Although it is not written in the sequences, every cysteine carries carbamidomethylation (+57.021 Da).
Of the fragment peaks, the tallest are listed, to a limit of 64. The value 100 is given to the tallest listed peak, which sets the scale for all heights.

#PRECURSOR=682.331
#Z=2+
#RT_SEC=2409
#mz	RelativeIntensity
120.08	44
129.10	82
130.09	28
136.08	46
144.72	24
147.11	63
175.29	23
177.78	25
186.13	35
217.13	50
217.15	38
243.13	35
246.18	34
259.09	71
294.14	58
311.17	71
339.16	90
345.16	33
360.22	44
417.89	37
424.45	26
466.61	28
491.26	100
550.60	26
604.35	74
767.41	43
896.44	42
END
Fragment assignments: y1 at 147.11 | y2 at 246.18 | y3 at 360.22 | y4 at 491.26 | y5 at 604.35 | y6 at 767.41 | b3 at 339.16 | y1-18 at 129.10 | y1-17 at 130.09 | a3 at 311.17 | internal LE at 243.13 | internal EE at 259.09 | internal MNV at 345.16 | imm Y at 136.08
Rank 1: (-17.03)-QNLEEYIMNVK (confidence 99%)
Formula: C60H94N14O20S | Monoisotopic mass: 1362.6490 Da | Intensity explained: 64% | Precursor neutral mass: 1362.647 Da | Order not fixed by the main ion series: Q1-L3

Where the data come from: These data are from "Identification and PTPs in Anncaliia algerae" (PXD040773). Material from Anncaliia algerae was analysed. The sample: material: purified polar tubes from germinated spores; extract: sequential extract: 2.5% SDS, then 2.5% SDS with 100 mM DTT. Protein digestion was performed with trypsin. Instrument = Q Exactive HF; fragmentation = HCD.